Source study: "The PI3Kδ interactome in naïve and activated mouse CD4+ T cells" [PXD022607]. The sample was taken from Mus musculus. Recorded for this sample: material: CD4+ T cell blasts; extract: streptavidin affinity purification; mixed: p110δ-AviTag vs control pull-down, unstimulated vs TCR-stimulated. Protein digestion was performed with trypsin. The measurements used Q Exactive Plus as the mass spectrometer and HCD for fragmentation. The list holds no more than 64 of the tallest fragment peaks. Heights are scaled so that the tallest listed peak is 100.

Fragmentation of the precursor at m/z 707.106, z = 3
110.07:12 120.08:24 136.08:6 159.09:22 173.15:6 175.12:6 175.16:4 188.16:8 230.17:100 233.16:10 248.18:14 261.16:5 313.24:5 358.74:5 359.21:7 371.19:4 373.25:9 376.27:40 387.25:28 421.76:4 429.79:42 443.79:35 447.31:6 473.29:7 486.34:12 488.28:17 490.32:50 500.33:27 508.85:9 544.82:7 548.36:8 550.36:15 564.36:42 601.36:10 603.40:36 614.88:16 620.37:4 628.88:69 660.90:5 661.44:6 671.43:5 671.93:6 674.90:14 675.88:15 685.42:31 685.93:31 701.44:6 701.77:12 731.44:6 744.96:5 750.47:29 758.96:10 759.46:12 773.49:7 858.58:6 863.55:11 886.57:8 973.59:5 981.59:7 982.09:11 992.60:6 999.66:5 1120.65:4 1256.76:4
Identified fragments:
ion	m/z
y1 +K(tmt)	376.27
y2 +N	490.32
y3 +L	603.40
y4 +F	750.47
y5 +L	863.55
y6 +E	992.60
y7 +Q	1120.65
b1 +(tmt)-E	359.21
b2 2+ +K(tmt)	358.74
b3 +G	773.49
b3 2+	387.25
b4 +I	886.57
b4 2+	443.79
b5 +L	999.66
b5 2+	500.33
b6 2+ +Q	564.36
b7 +E	1256.76
b7 2+	628.88
b8 2+ +L	685.42
b9 2+ +F	758.96
y2-NH3	473.29
b7-NH3 2+	620.37
a4	858.58
p-NH3 3+	701.44
LF-CO internal	233.16
LF internal	261.16
LQE internal	371.19
Imm-F	120.08
tag ion	230.17
b8 2+ isotope	685.93
p-NH3 3+ isotope	701.77
b9 2+ isotope	759.46
First choice: (tmt)-EK(tmt)GILQELFLNK(tmt)
Conf.: 99%
PTMs: a TMT 6/10/11-plex tag on the N-terminus, a TMT 6/10/11-plex tag on K2 and a TMT 6/10/11-plex tag on K12; Matched intensity: 68%; Bonds covered: 11 of 11; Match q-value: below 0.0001; Species: Mus musculus; Residues the ladder does not order: none